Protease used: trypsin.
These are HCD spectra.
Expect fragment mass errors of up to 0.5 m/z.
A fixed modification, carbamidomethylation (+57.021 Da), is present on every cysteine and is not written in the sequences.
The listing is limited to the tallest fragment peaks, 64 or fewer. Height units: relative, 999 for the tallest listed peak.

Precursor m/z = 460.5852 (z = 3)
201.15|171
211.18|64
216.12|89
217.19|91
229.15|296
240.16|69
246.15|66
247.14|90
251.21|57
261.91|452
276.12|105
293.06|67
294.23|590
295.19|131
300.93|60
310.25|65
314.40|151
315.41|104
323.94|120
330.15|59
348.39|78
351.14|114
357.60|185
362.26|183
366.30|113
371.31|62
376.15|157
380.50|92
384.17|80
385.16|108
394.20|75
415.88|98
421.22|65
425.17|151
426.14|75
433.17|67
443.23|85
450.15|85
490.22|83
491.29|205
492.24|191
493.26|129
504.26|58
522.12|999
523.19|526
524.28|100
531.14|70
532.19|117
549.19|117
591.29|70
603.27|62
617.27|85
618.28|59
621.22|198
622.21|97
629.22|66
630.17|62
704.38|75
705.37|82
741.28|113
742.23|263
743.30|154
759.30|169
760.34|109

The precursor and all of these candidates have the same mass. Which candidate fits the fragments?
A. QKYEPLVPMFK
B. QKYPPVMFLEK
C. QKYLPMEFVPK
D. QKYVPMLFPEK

A fits best.

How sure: 99%
Peak assignments:
294.23	y2
425.17	y3
522.12	y4
261.91	y4++
621.22	y5
549.19	b4
759.30	b6
276.12	y2-H2O
504.26	y4-H2O
240.16	b2-NH3
531.14	b4-H2O
532.19	b4-NH3
629.22	b5-NH3
741.28	b6-H2O
229.15	a2
617.27	b10++ or y10-H2O++
622.21	y5 iso1